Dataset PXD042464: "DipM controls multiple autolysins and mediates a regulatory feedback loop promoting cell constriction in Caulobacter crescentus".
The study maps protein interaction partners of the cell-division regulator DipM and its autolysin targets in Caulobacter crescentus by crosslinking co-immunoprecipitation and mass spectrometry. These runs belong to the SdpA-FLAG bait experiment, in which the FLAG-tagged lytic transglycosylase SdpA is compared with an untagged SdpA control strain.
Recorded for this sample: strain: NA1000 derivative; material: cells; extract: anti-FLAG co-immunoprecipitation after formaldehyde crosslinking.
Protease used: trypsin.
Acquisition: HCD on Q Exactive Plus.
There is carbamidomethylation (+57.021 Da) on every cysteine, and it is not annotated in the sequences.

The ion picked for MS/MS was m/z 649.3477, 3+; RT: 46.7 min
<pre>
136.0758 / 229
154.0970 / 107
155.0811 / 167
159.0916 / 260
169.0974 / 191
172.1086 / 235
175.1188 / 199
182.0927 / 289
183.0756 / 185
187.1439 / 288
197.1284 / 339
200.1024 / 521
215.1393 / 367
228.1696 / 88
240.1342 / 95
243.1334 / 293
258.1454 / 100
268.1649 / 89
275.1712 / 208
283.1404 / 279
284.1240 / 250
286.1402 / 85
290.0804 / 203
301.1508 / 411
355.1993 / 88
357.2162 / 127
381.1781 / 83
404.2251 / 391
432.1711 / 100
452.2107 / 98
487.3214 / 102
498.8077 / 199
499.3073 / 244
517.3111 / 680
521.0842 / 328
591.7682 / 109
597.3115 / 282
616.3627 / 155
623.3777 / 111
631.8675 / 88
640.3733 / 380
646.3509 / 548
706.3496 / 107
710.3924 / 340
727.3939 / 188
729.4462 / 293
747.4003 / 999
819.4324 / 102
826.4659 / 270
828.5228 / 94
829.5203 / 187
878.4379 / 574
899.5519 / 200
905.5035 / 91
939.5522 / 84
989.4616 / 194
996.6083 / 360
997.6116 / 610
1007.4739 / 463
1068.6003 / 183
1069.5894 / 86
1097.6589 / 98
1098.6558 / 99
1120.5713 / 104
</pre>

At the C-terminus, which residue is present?
Arginine, written R.

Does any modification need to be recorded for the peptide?
No reportable modification.

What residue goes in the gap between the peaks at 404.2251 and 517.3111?
The interval measures 113.0860 and matches leucine or isoleucine (L/I), residue mass 113.0841.

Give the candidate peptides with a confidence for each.
VKEPVSSVLEMTEIQTR
Probability correct: 99%
Alternatives: n/a

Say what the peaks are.
y1 (175.1188); b2 (228.1696); b5-H2O^2 (268.1649); b7-H2O^2 (355.1993); b3 (357.2162); y3 (404.2251); y4-H2O (499.3073); y4 (517.3111); b6 (640.3733); y5 (646.3509); b13-H2O^2 (706.3496); b7 (727.3939); y6 (747.4003); b8 (826.4659); y7 (878.4379); b9 (939.5522); y8-H2O (989.4616); y8 (1007.4739); b10 (1068.6003); y9 (1120.5713)

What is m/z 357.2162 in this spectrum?
The ion at m/z 357.2162 is b3, corresponding to the first 3 residues (VKE), charge 1+.

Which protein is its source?
3-polyprenyl-4-hydroxybenzoate decarboxylase (CCNA_00315, A0A0H3C3A6), residues 22 to 38.

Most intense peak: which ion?
The peak at m/z 747.4003 is y6: the last 6 residues (TEIQTR), charge 1+.

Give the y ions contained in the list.
y1, y3, y4, y5, y6, y7, y8 and y9.